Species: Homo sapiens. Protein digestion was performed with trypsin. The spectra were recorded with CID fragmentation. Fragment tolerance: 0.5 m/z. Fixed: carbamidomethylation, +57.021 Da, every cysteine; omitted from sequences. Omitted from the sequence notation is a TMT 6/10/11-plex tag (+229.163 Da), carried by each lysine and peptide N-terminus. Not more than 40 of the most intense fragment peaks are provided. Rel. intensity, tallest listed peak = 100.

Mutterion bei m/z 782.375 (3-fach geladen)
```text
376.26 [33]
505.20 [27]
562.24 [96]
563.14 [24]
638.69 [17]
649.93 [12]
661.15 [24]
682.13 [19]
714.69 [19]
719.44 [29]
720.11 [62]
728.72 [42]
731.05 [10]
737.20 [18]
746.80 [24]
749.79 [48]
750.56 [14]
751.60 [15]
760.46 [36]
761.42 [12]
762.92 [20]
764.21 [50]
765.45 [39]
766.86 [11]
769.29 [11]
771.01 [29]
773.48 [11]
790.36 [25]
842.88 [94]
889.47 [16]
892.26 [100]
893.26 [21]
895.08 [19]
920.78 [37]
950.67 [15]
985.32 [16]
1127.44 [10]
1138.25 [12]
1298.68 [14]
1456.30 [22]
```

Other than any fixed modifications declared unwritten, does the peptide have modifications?
None to report.

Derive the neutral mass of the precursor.
Taking the proton mass 1.00728 off the m/z and then multiplying by 3 gives 2344.103 Da.

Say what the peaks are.
y1+ +K (376.26); y2+ +E (505.20); y3+ +G (562.24); y4+ +V (661.15); y5+ +E (790.36); y6+ +V (889.47); b5+ (895.08); b7+ +DQ (1138.25); b8++ +C (649.93); b10+ +SA (1456.30); b10++ (728.72); b12++ +VE (842.88); b13++ +V (892.26); b14++ +G (920.78); b15++ +E (985.32); b11-H2O++ (769.29); y3+ M+1 (563.14)

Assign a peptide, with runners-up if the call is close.
NYSWDDQCSAVEVGEK
Confidence: 99%

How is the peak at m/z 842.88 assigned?
The ion observed at m/z 842.88 is b12++. It represents the first 12 residues (NYSWDDQCSAVE), charge 2+.

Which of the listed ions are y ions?
y1, y2, y3, y4, y5 and y6.